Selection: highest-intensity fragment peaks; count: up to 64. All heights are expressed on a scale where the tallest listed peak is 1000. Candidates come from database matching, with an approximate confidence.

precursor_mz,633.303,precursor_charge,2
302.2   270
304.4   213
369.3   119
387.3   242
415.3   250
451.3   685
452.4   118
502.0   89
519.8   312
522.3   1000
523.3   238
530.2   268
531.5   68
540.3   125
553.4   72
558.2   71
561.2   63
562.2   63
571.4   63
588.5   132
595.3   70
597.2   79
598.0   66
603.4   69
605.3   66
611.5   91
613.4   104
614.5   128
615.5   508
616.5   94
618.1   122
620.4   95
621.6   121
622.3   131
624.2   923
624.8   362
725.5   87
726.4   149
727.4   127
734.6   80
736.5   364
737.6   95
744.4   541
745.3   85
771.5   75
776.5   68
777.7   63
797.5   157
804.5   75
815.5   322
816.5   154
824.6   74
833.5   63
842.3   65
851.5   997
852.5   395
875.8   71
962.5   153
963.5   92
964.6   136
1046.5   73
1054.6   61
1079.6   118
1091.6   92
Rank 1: ADDIDTLAFER
Confidence in the match: high
Mods: none | Formula: C54H84N14O21 | Calculated monoisotopic mass: 1264.5935 Da | Explained intensity: 67% | Bonds covered: 8 of 10 | Order not shown by the fragments: A1-D2, T6-L7
Fragment ions: 302.2 -> b3 | 304.4 -> y2 | 387.3 -> a4 | 415.3 -> b4 | 451.3 -> y3 | 452.4 -> y3 isotope | 522.3 -> y4 | 523.3 -> y4 isotope | 530.2 -> b5 | 540.3 -> y9++ | 624.2 -> precursor-H2O++ | 726.4 -> b7-H2O | 736.5 -> y6 | 737.6 -> y6 isotope | 744.4 -> b7 | 745.3 -> b7 isotope | 797.5 -> b8-H2O | 815.5 -> b8 | 816.5 -> b8 isotope | 833.5 -> y7-H2O | 851.5 -> y7 | 852.5 -> y7 isotope | 962.5 -> b9 | 963.5 -> b9 isotope | 964.6 -> y8 | 1079.6 -> y9 | 1091.6 -> b10

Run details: The study's record names Bathymodiolus thermophilus and Bathymodiolus azoricus. Experimental condition: material: gill tissue. Digestion was done with trypsin. Fragments were measured at unit resolution, so match them within 0.5 m/z.